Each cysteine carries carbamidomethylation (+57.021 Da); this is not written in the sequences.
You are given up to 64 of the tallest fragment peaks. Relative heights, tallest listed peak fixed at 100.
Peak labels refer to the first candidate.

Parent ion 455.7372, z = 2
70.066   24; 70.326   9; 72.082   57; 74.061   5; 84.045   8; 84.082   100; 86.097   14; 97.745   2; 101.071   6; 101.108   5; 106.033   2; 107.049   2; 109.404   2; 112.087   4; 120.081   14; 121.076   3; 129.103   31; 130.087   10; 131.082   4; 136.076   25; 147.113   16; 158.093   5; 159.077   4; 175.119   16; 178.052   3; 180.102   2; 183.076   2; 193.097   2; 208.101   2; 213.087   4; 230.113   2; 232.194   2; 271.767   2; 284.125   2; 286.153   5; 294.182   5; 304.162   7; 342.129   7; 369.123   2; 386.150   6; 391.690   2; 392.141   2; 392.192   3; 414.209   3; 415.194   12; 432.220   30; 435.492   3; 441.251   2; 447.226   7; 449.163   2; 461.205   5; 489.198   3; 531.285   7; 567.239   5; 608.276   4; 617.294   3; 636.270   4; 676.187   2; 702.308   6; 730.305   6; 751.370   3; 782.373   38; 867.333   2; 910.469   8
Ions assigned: y1 +K (147.113), y2 +F (294.182), y3 +F (441.251), y6 +PDE (782.373), y6++ (391.690), b5 (617.294), y1-H2O (129.103), y1-NH3 (130.087), a1 (101.108), prec-NH3++ (447.226), prec (910.469), int(PDE) (342.129), int(PDEF) (489.198), int(PDEFF) (636.270), imm. P (70.066), imm. E-H2O (84.045), imm. K-NH3 (84.082), imm. F (120.081)
Call: KPDEFFK - high
Modified residues: none; Error: +0.3 ppm; Backbone bonds with an ion: 4 of 6; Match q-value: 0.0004; Neutral mass: 909.460 Da

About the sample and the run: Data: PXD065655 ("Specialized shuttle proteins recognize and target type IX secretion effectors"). The biological source of the sample is Flavobacterium johnsoniae. Proteolysis was carried out with trypsin. Acquisition instrument: Q Exactive Plus. Charge deconvolution was applied to those fragments whose charge was readable.